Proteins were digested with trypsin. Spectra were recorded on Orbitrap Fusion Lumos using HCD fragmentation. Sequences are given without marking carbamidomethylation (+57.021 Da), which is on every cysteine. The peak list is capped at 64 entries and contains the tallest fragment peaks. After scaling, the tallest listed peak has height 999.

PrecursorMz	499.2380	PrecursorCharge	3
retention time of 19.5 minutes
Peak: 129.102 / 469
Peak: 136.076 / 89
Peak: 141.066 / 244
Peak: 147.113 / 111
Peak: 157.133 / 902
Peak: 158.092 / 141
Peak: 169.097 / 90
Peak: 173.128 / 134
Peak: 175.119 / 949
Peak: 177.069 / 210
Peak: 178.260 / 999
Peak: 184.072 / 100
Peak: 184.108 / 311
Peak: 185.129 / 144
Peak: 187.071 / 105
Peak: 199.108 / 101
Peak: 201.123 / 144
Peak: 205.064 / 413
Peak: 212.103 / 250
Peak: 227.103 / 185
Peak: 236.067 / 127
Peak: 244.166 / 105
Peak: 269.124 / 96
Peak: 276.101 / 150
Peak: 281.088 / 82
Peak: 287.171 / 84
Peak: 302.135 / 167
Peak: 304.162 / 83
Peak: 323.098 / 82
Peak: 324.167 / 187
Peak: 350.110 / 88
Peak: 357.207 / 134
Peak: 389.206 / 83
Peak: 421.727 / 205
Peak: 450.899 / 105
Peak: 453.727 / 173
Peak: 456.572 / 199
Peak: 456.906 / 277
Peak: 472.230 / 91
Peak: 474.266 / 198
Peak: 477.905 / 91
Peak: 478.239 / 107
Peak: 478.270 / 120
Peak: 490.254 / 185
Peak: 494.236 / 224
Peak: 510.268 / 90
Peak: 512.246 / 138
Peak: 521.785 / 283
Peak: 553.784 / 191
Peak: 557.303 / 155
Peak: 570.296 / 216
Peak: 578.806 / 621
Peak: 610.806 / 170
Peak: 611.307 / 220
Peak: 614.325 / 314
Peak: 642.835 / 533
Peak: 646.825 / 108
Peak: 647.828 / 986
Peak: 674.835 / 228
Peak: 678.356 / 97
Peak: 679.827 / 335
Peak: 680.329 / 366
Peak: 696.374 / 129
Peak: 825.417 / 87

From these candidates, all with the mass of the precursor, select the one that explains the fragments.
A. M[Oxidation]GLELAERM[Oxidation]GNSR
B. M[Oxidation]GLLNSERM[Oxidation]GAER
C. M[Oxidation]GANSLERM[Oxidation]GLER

The answer is C. Looking at matched b and y ions, we get 3 for A, 4 for B and 11 for C.

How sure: almost certain, 99%
Annotated peaks:
175.119  y1+
304.162  y2+
474.266  y4+
389.206  y6++
453.727  y7++
510.268  y8++
553.784  y9++
610.806  y10++
674.835  y12++
205.064  b2+
276.101  b3+
158.092  y1-NH3+
557.303  y5-CH4SO+
357.207  y6-CH4SO++
421.727  y7-CH4SO++
478.270  y8-CH4SO++
521.785  y9-CH4SO++
578.806  y10-CH4SO++
642.835  y12-CH4SO++
141.066  b2-CH4SO+
212.103  b3-CH4SO+
177.069  a2+
477.905  parent-CH4SO+++
478.239  parent-CH4SO+++ 13C
611.307  y10++ 13C